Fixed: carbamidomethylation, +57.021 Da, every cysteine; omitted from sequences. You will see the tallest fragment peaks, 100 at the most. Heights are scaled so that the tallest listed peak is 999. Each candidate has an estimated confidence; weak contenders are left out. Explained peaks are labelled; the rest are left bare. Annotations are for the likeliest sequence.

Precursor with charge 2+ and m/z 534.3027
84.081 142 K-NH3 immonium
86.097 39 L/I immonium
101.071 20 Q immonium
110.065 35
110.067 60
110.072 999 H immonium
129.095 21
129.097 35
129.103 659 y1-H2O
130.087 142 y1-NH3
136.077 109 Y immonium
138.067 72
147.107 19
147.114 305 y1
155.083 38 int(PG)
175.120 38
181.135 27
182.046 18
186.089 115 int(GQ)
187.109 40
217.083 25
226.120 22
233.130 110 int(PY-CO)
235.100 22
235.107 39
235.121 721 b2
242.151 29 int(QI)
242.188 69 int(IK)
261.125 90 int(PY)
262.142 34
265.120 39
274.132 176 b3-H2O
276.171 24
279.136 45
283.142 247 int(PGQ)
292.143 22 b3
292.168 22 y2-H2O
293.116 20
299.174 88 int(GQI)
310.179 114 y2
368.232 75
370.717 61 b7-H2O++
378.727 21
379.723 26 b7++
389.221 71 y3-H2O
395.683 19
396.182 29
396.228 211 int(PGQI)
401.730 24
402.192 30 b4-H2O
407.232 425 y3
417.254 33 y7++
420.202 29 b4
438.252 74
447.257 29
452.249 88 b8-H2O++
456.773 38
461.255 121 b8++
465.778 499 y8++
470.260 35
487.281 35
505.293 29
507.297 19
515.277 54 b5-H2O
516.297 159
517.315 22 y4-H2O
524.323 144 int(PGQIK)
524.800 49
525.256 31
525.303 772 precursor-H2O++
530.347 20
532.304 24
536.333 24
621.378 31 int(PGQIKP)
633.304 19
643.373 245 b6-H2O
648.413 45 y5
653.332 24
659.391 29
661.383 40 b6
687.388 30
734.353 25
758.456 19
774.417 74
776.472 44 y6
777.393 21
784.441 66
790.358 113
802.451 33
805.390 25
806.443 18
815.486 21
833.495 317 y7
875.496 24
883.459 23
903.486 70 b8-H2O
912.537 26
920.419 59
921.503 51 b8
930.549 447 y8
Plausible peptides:
- HPGQIKPYK: 0.99
Formula: C50H78N14O12 | Mass error: -1.4 ppm | Explained intensity: 80% | Bond coverage: 7 of 8 | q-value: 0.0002 | Termini: one end was not made by the enzyme | Order not shown by the fragments: I5-K6

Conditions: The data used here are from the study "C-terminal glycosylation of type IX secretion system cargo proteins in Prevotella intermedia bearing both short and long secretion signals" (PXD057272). Sample source (organism): Prevotella intermedia ATCC 25611 = DSM 20706. The sample: strain: ATCC 25611; medium: brain-heart infusion and tryptic soy broth with hemin, vitamin K and cysteine; time: 24 h growth. Digestion enzyme: trypsin. What were the spectra measured on? Orbitrap Fusion Lumos.